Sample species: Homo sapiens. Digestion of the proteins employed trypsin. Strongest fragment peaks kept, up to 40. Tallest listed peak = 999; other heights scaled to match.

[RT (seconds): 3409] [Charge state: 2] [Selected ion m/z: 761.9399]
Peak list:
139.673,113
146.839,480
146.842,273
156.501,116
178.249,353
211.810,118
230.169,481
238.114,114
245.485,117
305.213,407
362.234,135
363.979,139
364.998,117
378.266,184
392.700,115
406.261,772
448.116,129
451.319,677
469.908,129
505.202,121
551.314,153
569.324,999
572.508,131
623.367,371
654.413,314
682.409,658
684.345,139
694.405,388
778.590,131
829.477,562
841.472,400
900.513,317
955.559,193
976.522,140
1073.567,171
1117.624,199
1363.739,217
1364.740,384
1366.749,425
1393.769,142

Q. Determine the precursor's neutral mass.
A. In daltons, 1521.865, from (m/z − 1.00728) × 2.

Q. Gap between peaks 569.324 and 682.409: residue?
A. It works out to 113.085, which fits leucine or isoleucine (L/I) (residue mass 113.084).

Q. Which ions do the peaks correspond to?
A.
451.319: y1 +K(tmtpro)
623.367: y3 +GD
694.405: y4 +A
841.472: y5 +F
1117.624: y7 +YI
406.261: b1 +(tmtpro)-T
569.324: b2 +Y
682.409: b3 +I
829.477: b4 +F
900.513: b5 +A
551.314: b2-18
378.266: a1
654.413: a3
305.213: cleaved tag

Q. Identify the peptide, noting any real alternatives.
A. (tmtpro)-TYIFAGDK(tmtpro) (firm)

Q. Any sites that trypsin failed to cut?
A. Missed sites: 0.

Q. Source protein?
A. 72 kDa type IV collagenase (MMP2, P08253), residues 580 to 587.

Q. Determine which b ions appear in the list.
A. b1, b2, b3, b4 and b5.